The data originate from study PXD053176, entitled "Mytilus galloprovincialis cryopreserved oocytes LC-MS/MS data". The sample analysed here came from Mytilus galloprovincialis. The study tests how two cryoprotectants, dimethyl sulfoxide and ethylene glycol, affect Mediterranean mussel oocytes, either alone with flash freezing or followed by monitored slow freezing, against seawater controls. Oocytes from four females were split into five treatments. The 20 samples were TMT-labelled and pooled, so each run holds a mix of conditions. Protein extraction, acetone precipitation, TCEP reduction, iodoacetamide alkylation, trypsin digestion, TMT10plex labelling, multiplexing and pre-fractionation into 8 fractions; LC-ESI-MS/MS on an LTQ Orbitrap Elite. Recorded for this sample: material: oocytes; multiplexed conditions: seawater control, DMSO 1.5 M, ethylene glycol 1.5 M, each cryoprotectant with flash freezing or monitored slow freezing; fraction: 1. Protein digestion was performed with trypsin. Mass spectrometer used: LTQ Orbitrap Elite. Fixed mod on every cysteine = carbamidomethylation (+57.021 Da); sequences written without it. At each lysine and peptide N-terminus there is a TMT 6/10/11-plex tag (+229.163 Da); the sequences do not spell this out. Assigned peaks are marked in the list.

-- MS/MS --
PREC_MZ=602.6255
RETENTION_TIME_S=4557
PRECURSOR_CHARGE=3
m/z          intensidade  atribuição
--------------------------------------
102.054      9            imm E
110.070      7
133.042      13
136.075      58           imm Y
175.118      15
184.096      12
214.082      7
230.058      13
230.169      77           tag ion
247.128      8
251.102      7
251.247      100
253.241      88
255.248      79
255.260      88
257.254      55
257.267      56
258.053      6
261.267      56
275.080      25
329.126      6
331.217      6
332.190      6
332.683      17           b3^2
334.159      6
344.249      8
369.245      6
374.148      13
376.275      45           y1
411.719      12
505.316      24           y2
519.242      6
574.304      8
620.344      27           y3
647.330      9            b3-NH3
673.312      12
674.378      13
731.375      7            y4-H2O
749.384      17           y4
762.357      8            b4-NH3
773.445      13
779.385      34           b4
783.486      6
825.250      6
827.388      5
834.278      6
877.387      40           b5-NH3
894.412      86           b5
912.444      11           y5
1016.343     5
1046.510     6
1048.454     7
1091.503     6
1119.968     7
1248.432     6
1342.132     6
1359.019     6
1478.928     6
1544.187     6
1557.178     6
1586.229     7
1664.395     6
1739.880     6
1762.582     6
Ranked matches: {"RYDDDYEDEK": 0.99}
Modifications: only the fixed ones
Elemental formula: C72[13C]8H118N16[15N]2O29
Precursor mass error: +1.4 ppm
Share of listed intensity explained: 35%
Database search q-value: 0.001
Protein: Uncharacterized protein (MGAL_10B042510, A0A8B6CKR0)
Residues: 120-129
Protein's organism: Mytilus galloprovincialis